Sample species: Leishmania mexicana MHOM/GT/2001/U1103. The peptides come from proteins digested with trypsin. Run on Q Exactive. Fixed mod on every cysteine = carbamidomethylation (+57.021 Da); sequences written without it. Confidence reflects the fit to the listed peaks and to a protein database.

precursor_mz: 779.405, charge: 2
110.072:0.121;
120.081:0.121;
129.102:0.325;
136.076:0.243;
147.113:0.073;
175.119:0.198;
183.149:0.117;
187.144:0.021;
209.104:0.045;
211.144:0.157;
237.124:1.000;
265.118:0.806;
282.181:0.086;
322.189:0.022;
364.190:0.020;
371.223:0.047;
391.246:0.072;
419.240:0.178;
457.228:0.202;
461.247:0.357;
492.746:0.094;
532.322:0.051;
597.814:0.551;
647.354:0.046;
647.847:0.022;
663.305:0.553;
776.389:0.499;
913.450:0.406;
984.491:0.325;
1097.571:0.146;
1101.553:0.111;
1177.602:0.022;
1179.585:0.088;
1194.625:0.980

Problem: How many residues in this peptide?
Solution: Length: 14 residues.

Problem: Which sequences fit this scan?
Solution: TYVPLAHISDTQGR
Certainty: very strong
Also possible: nothing close

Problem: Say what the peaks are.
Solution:
imm. H: 110.072
imm. Y: 136.076
y1: 175.119
int. PL-CO: 183.149
int. AH: 209.104
int. PL: 211.144
a2: 237.124
b2: 265.118
int. PLA: 282.181
int. LAH: 322.189
b3: 364.190
int. PLAH: 419.240
y8²⁺: 457.228
b4: 461.247
y9²⁺: 492.746
int. PLAHI: 532.322
y11²⁺: 597.814
y12²⁺: 647.354
y6: 663.305
y7: 776.389
y8: 913.450
y9: 984.491
b10: 1097.571
y11-NH3: 1177.602
y11: 1194.625

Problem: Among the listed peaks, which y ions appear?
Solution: y1, y6, y7, y8, y9, y11 and y12.